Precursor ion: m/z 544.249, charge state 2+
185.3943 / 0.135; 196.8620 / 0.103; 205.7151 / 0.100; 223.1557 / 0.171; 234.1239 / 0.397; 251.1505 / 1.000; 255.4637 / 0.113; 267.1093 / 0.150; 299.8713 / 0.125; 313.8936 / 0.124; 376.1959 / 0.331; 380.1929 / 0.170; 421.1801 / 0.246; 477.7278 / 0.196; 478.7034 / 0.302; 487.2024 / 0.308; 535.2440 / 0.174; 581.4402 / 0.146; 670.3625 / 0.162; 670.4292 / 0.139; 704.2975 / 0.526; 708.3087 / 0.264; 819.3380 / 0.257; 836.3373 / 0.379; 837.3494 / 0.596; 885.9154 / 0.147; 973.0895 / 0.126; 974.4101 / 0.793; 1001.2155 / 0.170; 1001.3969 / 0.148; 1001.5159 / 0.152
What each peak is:
223.1557	a2
251.1505	b2
267.1093	internal HE
376.1959	y3
380.1929	b3
478.7034	y7-H2O²⁺
535.2440	precursor-H2O²⁺
708.3087	y5
819.3380	y6-H2O
837.3494	y6
974.4101	y7
Suggested sequence: LHENW(+31.99)NSR
Probability: 85%
Alternative assignments: none found
Matched intensity: 52%
Bond coverage: 4 of 7
Protein: Nucleoporin NUP82 (NUP82, P40368)
Taxon: Saccharomyces cerevisiae
Neutral mass: 1086.483 Da
Order not fixed by the main ion series: N4-W5, N6-R8

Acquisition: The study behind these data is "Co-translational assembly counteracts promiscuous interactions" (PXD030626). Organism: Saccharomyces cerevisiae. Experimental condition: material: affinity pull-down eluate. The proteins were cleaved with trypsin. Spectra from Orbitrap Fusion Lumos. Processing: isotope clusters collapsed and converted to charge 1; other peaks left as measured.